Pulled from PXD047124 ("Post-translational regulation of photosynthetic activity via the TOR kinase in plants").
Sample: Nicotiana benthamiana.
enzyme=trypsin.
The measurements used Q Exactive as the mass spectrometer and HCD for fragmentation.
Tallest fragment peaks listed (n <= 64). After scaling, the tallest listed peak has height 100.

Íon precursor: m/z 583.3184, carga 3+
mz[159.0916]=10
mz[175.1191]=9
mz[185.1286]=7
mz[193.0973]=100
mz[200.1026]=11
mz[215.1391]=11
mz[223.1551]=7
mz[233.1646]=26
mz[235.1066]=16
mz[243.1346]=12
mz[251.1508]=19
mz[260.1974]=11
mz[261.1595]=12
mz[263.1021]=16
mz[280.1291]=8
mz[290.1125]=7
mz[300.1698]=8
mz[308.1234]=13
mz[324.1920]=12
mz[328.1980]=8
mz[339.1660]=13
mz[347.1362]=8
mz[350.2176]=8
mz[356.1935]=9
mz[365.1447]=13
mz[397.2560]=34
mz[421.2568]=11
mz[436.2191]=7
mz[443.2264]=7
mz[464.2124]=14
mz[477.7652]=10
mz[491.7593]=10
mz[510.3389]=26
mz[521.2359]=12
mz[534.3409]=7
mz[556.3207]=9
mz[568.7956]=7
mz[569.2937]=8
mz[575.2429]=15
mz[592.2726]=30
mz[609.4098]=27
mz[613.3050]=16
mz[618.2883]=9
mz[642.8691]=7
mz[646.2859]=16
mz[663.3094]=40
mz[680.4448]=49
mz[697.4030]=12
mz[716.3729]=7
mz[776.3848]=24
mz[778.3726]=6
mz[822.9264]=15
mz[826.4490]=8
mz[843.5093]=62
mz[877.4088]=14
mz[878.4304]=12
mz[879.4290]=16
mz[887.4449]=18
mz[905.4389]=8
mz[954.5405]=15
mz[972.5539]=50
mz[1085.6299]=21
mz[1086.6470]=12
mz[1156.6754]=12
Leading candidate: (+57.02)-YSGVGAAIEYAVLHLK, 75%; anything else, 25%
Peak assignments:
internal AI	185.1286
a1	193.0973
internal GAA	200.1026
internal IE-CO	215.1391
internal LH-CO	223.1551
internal YA	235.1066
internal IE	243.1346
internal LH	251.1508
y2	260.1974
a2	280.1291
b2-H2O	290.1125
b2	308.1234
b3-H2O	347.1362
internal VLH	350.2176
b3	365.1447
y3	397.2560
internal AVLH	421.2568
a4	436.2191
b4	464.2124
y4	510.3389
b5	521.2359
b6	592.2726
y5	609.4098
y12 2+	642.8691
b7	663.3094
y6	680.4448
b8	776.3848
y7	843.5093
b9	905.4389
y8-H2O	954.5405
y8	972.5539
y9	1085.6299
y10	1156.6754